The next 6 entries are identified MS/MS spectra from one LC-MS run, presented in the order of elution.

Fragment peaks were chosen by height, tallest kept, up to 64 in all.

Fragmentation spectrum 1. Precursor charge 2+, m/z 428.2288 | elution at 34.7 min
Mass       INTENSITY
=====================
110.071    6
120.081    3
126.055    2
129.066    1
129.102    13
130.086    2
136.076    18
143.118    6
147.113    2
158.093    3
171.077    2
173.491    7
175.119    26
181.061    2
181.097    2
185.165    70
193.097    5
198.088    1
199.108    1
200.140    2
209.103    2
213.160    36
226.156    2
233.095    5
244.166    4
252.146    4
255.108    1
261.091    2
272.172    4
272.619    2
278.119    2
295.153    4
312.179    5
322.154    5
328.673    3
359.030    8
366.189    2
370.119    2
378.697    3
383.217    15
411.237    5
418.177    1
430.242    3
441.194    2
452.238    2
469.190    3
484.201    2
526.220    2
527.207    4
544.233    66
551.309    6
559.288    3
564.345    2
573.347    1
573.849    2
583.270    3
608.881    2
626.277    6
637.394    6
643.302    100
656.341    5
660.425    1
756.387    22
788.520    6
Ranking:
1. VLVC(+58.01)AHR (0.99)
Molecular formula: C36H62N12O10S
Theoretical neutral mass: 854.4433 Da
Protein's organism: Homo sapiens
Observed mass: 854.443 Da
Fragment assignments:
110.071 → imm(H)
158.093 → y1-NH3
175.119 → y1
185.165 → a2
209.103 → int AH
213.160 → b2
233.095 → int VC(+58.01)-CO
261.091 → int VC(+58.01)
272.619 → y4²⁺
295.153 → y2-NH3
312.179 → y2
322.154 → y5²⁺
366.189 → y3-NH3
370.119 → int C(+58.01)AH
378.697 → y6²⁺
383.217 → y3
469.190 → int VC(+58.01)AH
526.220 → y4-H2O
527.207 → y4-NH3
544.233 → y4
626.277 → y5-NH3
643.302 → y5
756.387 → y6

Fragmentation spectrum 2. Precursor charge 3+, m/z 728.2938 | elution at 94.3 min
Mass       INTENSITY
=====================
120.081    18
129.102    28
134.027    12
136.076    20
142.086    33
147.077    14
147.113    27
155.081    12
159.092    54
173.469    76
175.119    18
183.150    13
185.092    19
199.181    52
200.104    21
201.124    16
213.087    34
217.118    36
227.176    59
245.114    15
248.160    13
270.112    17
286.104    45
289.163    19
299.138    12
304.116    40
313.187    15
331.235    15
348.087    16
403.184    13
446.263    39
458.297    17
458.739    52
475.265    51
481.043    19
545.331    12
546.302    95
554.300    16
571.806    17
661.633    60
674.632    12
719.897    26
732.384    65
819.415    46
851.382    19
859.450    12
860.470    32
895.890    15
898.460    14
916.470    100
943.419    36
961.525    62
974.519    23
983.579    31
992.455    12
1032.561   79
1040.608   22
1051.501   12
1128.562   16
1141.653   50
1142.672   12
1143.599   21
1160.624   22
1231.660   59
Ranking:
1. SSEVC(+58.01)ADC(+58.01)SGPDPSWASVNR (0.99)
Molecular formula: C87H131N25O37S2
Theoretical neutral mass: 2181.8579 Da
Protein's organism: Homo sapiens
Observed mass: 2181.860 Da
Fragment assignments:
147.077 → a2
159.092 → imm(W)
175.119 → y1
270.112 → int GPD
286.104 → b3-H2O
289.163 → y2
304.116 → b3
348.087 → int C(+58.01)AD
403.184 → b4
458.739 → y8²⁺
475.265 → y4
546.302 → y5
732.384 → y6
819.415 → y7
898.460 → y8-H2O
916.470 → y8

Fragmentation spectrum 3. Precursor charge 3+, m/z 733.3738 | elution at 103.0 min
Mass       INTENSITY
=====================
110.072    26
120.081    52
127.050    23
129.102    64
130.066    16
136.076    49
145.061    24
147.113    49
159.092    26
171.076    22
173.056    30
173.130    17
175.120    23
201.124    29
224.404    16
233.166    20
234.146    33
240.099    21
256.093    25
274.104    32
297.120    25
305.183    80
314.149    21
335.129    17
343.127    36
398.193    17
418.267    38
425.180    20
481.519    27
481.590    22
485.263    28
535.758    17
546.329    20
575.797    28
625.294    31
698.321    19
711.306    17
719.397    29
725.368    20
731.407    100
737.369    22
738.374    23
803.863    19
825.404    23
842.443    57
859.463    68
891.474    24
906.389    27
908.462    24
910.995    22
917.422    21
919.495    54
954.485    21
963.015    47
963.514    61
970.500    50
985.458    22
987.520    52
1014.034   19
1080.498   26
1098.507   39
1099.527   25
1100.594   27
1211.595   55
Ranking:
1. GDTSGETLHSLIQQGQQIASK (0.99)
Molecular formula: C91H152N28O35
Theoretical neutral mass: 2197.0975 Da
Protein's organism: Homo sapiens
Observed mass: 2197.100 Da
Fragment assignments:
110.072 → imm(H)
129.102 → y1-H2O
145.061 → a2
147.113 → y1
173.056 → b2
201.124 → y4-NH3²⁺
234.146 → y2
256.093 → b3-H2O
274.104 → b3
305.183 → y3
314.149 → int QQG
343.127 → b4-H2O
418.267 → y4
485.263 → y9-H2O²⁺
546.329 → y5
719.397 → y13²⁺
731.407 → y7
842.443 → y8-NH3
859.463 → y8
910.995 → y17-NH3²⁺
919.495 → y17²⁺
954.485 → y18-NH3²⁺
963.015 → y18²⁺
963.514 → y18²⁺ M+1
970.500 → y9-NH3
987.520 → y9
1080.498 → b11-H2O
1098.507 → b11
1100.594 → y10
1211.595 → b12

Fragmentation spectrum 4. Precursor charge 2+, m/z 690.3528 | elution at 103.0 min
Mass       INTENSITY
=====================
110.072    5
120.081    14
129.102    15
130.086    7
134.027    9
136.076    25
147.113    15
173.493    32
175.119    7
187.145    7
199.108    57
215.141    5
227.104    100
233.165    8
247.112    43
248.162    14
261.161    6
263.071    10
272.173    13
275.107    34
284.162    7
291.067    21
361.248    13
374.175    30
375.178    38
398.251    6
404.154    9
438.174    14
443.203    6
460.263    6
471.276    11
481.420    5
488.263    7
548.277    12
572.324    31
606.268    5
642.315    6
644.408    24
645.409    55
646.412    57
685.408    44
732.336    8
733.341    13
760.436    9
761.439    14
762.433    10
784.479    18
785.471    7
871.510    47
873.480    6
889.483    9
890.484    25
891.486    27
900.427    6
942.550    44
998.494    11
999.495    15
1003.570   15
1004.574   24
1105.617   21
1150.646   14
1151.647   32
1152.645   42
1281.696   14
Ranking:
1. C(+58.01)LYASVLTAQPR (0.99)
Molecular formula: C60H98N16O19S
Theoretical neutral mass: 1378.6915 Da
Protein's organism: Homo sapiens
Observed mass: 1378.691 Da
Fragment assignments:
134.027 → a1
136.076 → imm(Y)
175.119 → y1
247.112 → a2
272.173 → y2
275.107 → b2
438.174 → b3
471.276 → y4
572.324 → y5
685.408 → y6
784.479 → y7
871.510 → y8
942.550 → y9
1105.617 → y10

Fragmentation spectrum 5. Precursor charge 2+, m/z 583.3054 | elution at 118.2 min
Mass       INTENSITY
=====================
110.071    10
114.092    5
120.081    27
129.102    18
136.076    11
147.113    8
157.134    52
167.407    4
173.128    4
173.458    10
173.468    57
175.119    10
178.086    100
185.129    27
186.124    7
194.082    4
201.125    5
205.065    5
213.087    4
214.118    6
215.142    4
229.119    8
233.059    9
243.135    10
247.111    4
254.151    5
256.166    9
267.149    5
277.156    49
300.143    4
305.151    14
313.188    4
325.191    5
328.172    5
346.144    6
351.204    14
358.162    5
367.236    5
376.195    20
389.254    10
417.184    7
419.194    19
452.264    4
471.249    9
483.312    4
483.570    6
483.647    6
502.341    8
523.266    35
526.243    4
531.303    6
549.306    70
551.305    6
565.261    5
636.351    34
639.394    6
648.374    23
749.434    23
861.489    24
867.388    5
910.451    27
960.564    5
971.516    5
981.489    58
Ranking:
1. AIAC(+58.01)LLFGGSR (0.99)
Molecular formula: C51H84N14O15S
Theoretical neutral mass: 1164.5961 Da
Protein's organism: Homo sapiens
Observed mass: 1164.596 Da
Fragment assignments:
120.081 → imm(F)
157.134 → a2
175.119 → y1
185.129 → b2
256.166 → b3
346.144 → int IAC(+58.01)
376.195 → y4
417.184 → b4
523.266 → y5
636.351 → y6
749.434 → y7
910.451 → y8
981.489 → y9

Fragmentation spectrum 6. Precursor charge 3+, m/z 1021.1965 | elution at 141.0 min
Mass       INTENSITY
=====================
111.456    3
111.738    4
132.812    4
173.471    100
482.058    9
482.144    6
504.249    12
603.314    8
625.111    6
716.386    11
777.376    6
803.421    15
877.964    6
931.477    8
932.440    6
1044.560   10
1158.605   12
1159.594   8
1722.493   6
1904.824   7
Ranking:
1. VFQEVSSFQGPLDATVVVNLQSPTLEEK (0.90)
Molecular formula: C137H217N33O46
Theoretical neutral mass: 3060.5655 Da
Protein's organism: Homo sapiens
Observed mass: 3060.568 Da
Fragment assignments:
504.249 → b4
603.314 → b5
716.386 → y6
777.376 → b7
803.421 → y7
931.477 → y8
1044.560 → y9
1158.605 → y10

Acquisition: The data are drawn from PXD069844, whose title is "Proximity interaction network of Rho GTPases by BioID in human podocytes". Source species: Homo sapiens. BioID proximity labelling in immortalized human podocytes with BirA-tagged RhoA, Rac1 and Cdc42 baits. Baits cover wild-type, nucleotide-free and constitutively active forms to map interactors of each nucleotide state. Sample details: material: immortalized podocytes, streptavidin pulldown; treatment: BioID bait Rac1; genotype: nucleotide-free mutant. Proteins were proteolysed with trypsin. The experiment used Orbitrap Fusion as its mass spectrometer.